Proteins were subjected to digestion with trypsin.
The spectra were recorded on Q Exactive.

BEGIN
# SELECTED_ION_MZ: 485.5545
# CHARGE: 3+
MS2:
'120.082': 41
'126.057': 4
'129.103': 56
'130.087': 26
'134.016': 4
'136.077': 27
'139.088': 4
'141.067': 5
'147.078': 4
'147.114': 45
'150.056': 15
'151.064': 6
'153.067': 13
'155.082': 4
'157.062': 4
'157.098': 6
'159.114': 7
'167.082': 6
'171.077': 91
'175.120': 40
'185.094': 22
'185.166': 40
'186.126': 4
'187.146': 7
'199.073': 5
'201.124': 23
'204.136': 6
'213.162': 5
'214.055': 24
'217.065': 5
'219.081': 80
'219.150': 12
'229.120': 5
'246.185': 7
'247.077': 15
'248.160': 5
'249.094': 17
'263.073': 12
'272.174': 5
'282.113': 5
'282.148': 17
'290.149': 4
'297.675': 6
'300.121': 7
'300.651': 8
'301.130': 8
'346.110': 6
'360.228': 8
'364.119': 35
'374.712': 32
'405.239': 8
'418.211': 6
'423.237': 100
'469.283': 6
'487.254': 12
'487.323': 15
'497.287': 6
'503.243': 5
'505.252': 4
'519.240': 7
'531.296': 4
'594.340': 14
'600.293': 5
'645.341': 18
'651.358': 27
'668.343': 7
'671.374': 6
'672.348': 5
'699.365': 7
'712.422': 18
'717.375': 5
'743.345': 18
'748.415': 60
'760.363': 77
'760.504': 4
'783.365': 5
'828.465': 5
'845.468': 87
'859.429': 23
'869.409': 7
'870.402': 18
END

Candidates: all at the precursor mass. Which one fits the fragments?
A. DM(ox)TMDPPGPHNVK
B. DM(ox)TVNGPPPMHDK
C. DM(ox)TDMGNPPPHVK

Candidate A: DM(ox)TMDPPGPHNVK.

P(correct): 95%
Ions assigned: 129.10 [y1-H2O]; 130.09 [y1-NH3]; 147.11 [y1]; 199.07 [b2-CH4SO]; 246.19 [y2]; 263.07 [b2]; 297.68 [y5^2]; 300.12 [b3-CH4SO]; 346.11 [b3-H2O]; 360.23 [y3]; 364.12 [b3]; 374.71 [y7^2]; 423.24 [y8^2]; 497.29 [y4]; 503.24 [internal-PGPHN]; 594.34 [y5]; 600.29 [internal-PPGPHN]; 651.36 [y6]; 748.42 [y7]; 845.47 [y8]